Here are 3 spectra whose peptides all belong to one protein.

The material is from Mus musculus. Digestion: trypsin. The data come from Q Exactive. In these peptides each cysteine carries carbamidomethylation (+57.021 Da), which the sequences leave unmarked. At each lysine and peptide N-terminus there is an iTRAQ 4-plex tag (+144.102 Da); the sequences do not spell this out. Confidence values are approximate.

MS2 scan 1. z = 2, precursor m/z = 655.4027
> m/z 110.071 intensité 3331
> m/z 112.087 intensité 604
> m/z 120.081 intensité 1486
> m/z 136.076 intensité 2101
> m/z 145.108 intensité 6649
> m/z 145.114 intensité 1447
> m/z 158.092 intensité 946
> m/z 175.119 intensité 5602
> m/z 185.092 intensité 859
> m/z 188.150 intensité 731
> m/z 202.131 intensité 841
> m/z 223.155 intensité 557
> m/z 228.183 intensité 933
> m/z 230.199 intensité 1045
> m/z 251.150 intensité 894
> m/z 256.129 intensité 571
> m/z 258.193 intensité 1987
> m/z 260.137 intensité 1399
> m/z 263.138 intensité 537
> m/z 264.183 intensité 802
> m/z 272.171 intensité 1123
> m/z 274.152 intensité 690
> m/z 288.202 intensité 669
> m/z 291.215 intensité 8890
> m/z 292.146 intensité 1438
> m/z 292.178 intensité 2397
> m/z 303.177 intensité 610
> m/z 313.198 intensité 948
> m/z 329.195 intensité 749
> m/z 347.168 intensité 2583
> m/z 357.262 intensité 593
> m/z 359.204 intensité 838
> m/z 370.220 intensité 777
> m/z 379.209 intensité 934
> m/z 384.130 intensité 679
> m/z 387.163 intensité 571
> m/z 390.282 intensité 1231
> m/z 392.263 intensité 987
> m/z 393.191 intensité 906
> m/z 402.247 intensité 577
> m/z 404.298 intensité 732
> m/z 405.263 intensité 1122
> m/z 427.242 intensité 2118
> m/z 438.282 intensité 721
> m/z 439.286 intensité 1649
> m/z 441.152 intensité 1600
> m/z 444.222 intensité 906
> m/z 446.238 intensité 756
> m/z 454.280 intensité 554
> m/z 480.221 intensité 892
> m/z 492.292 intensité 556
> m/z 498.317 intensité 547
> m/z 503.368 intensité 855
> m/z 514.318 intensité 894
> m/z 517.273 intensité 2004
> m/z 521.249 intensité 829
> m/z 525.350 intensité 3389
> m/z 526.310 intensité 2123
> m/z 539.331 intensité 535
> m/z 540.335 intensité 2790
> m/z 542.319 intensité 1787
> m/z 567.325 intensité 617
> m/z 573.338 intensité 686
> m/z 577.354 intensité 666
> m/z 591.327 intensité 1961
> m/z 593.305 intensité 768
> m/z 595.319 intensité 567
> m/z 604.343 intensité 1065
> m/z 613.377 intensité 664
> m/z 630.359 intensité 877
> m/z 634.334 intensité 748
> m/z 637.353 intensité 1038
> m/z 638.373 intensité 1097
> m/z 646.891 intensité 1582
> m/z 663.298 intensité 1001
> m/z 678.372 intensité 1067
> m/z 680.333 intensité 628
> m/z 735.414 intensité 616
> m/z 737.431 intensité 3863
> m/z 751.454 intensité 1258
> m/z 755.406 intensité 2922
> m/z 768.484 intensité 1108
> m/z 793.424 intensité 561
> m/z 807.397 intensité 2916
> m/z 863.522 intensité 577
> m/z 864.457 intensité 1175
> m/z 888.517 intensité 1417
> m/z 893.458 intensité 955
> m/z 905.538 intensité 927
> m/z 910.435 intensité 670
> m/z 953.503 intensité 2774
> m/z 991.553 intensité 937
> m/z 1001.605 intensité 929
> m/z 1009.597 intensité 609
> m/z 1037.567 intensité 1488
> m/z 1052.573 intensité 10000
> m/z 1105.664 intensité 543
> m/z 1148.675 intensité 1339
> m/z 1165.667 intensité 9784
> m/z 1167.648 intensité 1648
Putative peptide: FLHLLNRPR - confident
Peak labels: 145.108 [whole tag], 175.119 [y1], 110.071 [H immonium], 292.178 [b1], 542.319 [b3], 646.891 [parent-17^2+], 120.081 [F immonium], 888.517 [y7-17], 751.454 [y6-17], 272.171 [y2], 405.263 [b2], 768.484 [b5], 638.373 [y5-17], 158.092 [y1-17], 1001.605 [y8-17], 905.538 [y7], 514.318 [a3], 264.183 [a1], 112.087 [R-17 immonium]

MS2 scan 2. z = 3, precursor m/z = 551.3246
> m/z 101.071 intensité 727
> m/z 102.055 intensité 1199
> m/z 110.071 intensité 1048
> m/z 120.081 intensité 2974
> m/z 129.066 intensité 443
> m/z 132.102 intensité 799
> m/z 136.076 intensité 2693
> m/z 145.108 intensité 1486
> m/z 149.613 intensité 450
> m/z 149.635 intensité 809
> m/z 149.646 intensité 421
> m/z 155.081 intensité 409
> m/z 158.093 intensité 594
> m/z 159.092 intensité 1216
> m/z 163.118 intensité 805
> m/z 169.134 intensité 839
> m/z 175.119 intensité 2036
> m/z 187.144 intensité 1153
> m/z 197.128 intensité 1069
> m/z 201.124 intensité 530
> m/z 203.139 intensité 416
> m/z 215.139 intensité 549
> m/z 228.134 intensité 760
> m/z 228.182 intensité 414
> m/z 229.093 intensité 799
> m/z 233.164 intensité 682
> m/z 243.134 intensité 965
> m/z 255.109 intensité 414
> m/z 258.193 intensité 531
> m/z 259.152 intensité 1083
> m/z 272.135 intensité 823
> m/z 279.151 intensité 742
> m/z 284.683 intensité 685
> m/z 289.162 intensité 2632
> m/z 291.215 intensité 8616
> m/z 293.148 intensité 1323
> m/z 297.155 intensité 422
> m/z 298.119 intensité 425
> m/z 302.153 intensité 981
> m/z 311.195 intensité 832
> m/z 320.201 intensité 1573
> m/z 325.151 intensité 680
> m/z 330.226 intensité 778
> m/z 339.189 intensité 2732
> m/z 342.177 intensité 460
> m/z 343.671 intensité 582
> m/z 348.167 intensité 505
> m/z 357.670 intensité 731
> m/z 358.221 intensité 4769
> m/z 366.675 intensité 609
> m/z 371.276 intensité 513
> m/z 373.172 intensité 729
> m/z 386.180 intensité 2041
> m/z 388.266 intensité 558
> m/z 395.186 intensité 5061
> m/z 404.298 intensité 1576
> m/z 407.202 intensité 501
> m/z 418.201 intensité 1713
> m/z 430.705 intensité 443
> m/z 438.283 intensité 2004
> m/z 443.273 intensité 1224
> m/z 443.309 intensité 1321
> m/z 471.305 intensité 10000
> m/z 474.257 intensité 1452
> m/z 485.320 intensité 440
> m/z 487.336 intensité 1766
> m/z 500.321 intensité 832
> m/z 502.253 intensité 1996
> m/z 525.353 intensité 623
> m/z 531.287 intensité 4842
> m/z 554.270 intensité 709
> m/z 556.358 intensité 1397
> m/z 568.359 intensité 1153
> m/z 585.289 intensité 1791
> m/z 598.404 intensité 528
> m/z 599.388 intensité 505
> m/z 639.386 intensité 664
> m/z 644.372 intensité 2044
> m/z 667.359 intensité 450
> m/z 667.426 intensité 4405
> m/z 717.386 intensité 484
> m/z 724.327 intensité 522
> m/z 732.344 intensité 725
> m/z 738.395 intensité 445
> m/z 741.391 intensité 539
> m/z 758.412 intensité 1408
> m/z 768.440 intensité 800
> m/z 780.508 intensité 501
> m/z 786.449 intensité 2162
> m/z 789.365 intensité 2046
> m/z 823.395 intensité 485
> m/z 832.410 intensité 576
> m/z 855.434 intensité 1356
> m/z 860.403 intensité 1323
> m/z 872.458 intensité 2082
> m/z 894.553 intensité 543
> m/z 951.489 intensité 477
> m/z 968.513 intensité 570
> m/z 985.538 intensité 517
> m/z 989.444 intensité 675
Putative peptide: NVLPVLNNLLENR - confident
Peak labels: 471.305 [b3], 531.287 [y4], 358.221 [b2], 667.426 [b5], 289.162 [y2], 872.458 [y7], 644.372 [y5], 175.119 [y1], 418.201 [y3], 145.108 [whole tag], 758.412 [y6], 855.434 [y7-17], 443.309 [a3], 102.055 [E immonium], 568.359 [b4], 259.152 [b1], 272.135 [y2-17], 330.226 [a2], 158.093 [y1-17], 968.513 [y8-17], 894.553 [b7], 741.391 [y6-17], 985.538 [y8], 780.508 [b6], 342.177 [internal-LNN]

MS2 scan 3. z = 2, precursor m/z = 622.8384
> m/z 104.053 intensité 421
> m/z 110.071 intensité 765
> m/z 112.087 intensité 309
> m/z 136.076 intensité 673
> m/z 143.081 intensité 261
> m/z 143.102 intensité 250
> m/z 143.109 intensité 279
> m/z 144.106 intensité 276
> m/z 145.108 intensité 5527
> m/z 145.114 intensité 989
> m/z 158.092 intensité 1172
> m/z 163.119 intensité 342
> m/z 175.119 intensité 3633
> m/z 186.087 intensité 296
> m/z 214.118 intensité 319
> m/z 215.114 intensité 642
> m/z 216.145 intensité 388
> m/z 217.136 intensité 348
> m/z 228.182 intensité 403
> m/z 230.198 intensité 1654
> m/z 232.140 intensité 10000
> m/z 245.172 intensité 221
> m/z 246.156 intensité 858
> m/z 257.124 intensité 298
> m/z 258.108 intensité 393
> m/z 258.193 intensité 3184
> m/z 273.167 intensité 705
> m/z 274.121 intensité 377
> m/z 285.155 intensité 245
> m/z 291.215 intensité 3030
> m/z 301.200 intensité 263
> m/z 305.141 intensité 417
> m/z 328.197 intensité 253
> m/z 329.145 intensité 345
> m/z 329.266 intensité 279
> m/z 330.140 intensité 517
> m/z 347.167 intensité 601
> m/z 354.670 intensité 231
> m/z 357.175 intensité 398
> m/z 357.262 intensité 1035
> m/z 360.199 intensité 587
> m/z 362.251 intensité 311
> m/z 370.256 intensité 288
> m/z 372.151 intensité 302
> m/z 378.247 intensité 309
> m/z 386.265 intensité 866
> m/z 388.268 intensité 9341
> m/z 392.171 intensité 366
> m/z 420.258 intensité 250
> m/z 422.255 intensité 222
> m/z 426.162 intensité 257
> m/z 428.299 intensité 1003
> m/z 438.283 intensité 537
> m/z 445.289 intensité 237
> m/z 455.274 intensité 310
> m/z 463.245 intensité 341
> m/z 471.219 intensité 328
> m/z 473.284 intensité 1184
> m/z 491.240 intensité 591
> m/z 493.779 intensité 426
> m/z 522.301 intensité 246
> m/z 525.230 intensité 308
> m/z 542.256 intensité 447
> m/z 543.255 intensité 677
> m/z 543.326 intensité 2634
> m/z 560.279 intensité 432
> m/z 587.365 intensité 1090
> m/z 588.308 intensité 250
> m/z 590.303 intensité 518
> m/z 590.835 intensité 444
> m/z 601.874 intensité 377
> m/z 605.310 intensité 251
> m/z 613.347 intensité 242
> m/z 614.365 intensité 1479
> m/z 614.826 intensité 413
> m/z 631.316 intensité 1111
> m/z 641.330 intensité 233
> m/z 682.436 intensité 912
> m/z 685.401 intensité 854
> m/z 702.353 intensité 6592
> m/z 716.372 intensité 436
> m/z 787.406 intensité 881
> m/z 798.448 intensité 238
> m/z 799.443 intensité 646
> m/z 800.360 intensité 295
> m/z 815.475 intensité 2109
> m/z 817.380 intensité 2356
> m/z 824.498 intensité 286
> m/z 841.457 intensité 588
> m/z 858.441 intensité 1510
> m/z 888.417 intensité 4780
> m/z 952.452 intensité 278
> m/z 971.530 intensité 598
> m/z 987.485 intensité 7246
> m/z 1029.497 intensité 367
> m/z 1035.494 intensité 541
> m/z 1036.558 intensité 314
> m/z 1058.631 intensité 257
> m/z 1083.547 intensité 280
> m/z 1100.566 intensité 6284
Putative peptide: IVADAANVDGR - confident
Peak labels: 232.140 [y2], 987.485 [y10], 702.353 [y7], 145.108 [whole tag], 888.417 [y9], 175.119 [y1], 258.193 [b1], 543.326 [b4], 817.380 [y8], 230.198 [a1], 614.365 [b5], 158.092 [y1-17], 631.316 [y6], 357.262 [b2], 428.299 [b3], 685.401 [b6], 543.255 [y5-17], 799.443 [b7], 215.114 [y2-17], 347.167 [y3], 330.140 [y3-17], 560.279 [y5], 357.175 [internal-VADA], 258.108 [internal-ADA], 329.145 [internal-NVD], 214.118 [internal-NV], 112.087 [R-17 immonium], 372.151 [internal-DAAN], 257.124 [internal-AAN], 186.087 [internal-AN], 800.360 [y8-17], 329.266 [a2], 143.081 [internal-AA], 285.155 [internal-ANV]

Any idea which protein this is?
von Willebrand factor A domain-containing protein 8 (Vwa8, Q8CC88).